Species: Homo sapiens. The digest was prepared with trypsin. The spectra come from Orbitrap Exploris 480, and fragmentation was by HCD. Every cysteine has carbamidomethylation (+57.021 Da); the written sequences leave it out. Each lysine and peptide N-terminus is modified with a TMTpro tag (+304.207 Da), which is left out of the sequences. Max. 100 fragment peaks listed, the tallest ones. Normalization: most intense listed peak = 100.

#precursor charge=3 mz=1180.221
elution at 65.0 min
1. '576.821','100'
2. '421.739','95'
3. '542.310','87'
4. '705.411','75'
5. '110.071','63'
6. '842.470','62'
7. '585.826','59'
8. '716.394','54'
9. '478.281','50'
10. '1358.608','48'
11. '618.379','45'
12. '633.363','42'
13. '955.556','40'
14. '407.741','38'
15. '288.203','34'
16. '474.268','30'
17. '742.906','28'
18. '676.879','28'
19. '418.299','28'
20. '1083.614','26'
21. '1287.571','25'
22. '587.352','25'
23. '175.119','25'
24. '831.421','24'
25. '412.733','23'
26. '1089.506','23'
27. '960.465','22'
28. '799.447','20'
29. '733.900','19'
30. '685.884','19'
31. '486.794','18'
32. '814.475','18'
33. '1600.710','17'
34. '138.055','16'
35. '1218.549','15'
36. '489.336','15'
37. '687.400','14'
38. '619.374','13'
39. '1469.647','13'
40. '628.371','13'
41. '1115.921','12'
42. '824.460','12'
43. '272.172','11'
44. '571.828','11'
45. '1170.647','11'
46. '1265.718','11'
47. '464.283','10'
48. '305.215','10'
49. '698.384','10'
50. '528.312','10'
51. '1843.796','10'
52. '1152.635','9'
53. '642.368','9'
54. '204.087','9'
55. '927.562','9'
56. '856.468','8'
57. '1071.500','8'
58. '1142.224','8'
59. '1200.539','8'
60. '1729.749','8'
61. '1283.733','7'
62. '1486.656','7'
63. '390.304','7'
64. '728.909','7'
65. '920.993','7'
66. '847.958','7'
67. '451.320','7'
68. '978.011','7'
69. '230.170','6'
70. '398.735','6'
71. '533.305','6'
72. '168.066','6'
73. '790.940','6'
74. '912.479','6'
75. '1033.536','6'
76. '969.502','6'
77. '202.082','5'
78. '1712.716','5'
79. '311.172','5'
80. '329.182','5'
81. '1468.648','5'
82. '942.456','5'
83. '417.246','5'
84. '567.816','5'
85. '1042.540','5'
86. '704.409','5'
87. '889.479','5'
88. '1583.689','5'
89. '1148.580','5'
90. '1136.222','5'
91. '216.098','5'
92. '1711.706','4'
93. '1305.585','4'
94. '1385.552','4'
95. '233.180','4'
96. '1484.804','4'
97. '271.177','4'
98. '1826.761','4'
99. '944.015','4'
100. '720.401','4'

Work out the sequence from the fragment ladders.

The precursor has m/z 1180.221 and charge 3+, which gives a neutral mass of 3537.641 Da.

The y series is read from the C-terminus and starts from water plus a proton (19.018):
y1 175.119: +156.101 = R
y2 288.203: +113.084 = L/I
y3 417.246: +129.043 = E
y4 474.268: +57.022 = G
y5 587.352: +113.084 = L/I
y6 716.394: +129.042 = E
y7 831.421: +115.027 = D
y8 960.465: +129.044 = E
y9 1089.506: +129.041 = E
y10 1218.549: +129.043 = E
y11 1385.552: +167.003 = S(+79.97)
Step from the last y ion to MH+: 2153.10 = a gap, not read here

b series, reading in from the N-terminus, initial value a proton (1.007):
b1 418.299: +417.292 = L/I with the terminal +304.21
b2 489.336: +71.037 = A
b3 618.379: +129.043 = E
b4 705.411: +87.032 = S
b5 842.470: +137.059 = H
b6 955.556: +113.086 = L/I
b7 1083.614: +128.058 = Q
b8 1170.647: +87.033 = S
b9 1283.733: +113.086 = L/I
b11 1484.804: +201.071 = a gap (could be N + S, in either order)

b 1484.804 plus y 1385.552 differs from the neutral mass plus two protons by 669.30 = a gap, not read here

Reading, N- to C-terminus: LAESHLQSL[201.071][669.30]S(ph)EEEDELGELR (unresolved stretches are given as masses). I and L are not distinguished.

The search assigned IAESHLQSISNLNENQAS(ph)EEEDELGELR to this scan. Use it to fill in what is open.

- SN: calculated 201.075, observed 201.071
- LNENQA: calculated 669.308, observed 669.30
Its calculated mass is 3537.643 Da, and the precursor gives 3537.641.

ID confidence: high
Explained peaks: 576.82 [b8-H2O++], 421.74 [b5++], 542.31 [b7++], 705.41 [b4+], 110.07 [imm(H)], 842.47 [b5+], 585.83 [b8++], 716.39 [y6+], 478.28 [b6++], 1358.61 [y12-H3PO4+], 618.38 [b3+], 633.36 [b9-H2O++], 955.56 [b6+], 288.20 [y2+], 474.27 [y4+], 742.91 [b11++], 676.88 [b10-H2O++], 418.30 [b1+], 1083.61 [b7+], 1287.57 [y11-H3PO4+], 587.35 [y5+], 175.12 [y1+], 831.42 [y7+], 412.73 [b5-H2O++], 1089.51 [y9+], 960.47 [y8+], 799.45 [b12++], 733.90 [b11-H2O++], 685.88 [b10++], 814.48 [a5+], 1600.71 [y14-H3PO4+], 1218.55 [y10+], 489.34 [b2+], 687.40 [b4-H2O+], 824.46 [b5-H2O+], 1170.65 [b8+], 1265.72 [b9-H2O+], 305.22 [whole tag], 698.38 [y6-H2O+], 1843.80 [y16-H3PO4+], 1152.64 [b8-H2O+], 642.37 [b9++], 927.56 [a6+], 856.47 [b13++], 1071.50 [y9-H2O+], 1200.54 [y10-H2O+], 1729.75 [y15-H3PO4+], 1283.73 [b9+], 1486.66 [y13-H3PO4+], 390.30 [a1+], 920.99 [b14++], 847.96 [b13-NH3++], 978.01 [b15++], 533.31 [b7-H2O++], 790.94 [b12-NH3++], 912.48 [b14-NH3++], 1033.54 [b16-NH3++], 969.50 [b15-NH3++], 202.08 [int. SN], 311.17 [int. LQS-H2O], 329.18 [int. LQS], 942.46 [y8-H2O+], 417.25 [y3+], 216.10 [int. QS], 1385.55 [y11+], 1484.80 [b11+], 271.18 [y2-NH3+]